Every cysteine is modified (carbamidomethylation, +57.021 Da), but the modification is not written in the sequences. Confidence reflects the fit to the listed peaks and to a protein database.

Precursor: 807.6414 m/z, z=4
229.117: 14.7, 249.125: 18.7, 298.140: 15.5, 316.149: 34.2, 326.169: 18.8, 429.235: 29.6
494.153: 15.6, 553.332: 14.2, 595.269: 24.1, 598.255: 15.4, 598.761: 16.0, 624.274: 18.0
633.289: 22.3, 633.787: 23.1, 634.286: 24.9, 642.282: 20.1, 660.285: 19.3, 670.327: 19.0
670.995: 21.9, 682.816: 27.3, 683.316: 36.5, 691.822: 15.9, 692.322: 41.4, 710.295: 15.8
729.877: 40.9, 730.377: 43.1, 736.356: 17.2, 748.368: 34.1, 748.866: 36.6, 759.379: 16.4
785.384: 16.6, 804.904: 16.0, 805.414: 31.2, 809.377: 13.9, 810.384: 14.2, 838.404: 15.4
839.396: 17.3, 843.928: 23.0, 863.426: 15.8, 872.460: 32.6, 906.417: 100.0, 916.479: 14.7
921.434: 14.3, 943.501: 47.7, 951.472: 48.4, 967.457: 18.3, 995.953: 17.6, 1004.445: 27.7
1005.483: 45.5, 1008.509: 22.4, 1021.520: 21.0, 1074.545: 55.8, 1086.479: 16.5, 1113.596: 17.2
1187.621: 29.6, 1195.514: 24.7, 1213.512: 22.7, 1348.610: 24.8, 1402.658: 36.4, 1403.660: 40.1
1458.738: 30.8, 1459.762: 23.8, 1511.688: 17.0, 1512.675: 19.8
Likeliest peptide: SEIEEHLNCTISQVEPDIKVPVDEFDGK (prob. 90%)
Precursor mass error: +0.8 ppm
Matched intensity: 36%
Species: Homo sapiens
Identified fragments: 298.140 (y5^2); 326.169 (VEP internal); 553.332 (PDIKV internal); 595.269 (y5); 598.255 (b10-H2O^2); 598.761 (b10-H2O^2 isotope); 710.295 (y6); 729.877 (y13^2); 730.377 (y13^2 isotope); 759.379 (y20^3); 785.384 (y14-H2O^2); 809.377 (y7); 810.384 (y7 isotope); 838.404 (b7); 843.928 (y15^2); 906.417 (y8); 921.434 (b24^3); 951.472 (y17^2); 1005.483 (y9); 1195.514 (b10-H2O); 1213.512 (b10); 1458.738 (y13)

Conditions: The sample is from Homo sapiens. Frag. method: HCD.